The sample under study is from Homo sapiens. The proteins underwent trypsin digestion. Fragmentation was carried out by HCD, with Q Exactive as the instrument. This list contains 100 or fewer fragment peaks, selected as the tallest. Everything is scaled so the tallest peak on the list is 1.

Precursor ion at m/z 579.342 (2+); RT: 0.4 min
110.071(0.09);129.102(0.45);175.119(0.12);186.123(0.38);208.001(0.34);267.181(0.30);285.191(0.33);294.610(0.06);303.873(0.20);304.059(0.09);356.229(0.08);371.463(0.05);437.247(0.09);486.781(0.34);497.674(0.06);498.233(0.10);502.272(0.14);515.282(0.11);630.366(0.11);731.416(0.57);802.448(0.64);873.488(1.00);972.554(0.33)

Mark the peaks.
  175.119 y1+
  186.123 b2+
  267.181 b3-H2O+
  285.191 b3+
  356.229 b4+
  437.247 y8++
  486.781 y9++
  502.272 y4+
  630.366 y5+
  731.416 y6+
  802.448 y7+
  873.488 y8+
  972.554 y9+

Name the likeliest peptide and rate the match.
{"GKVAATKQAQR": "very strong, 99%"}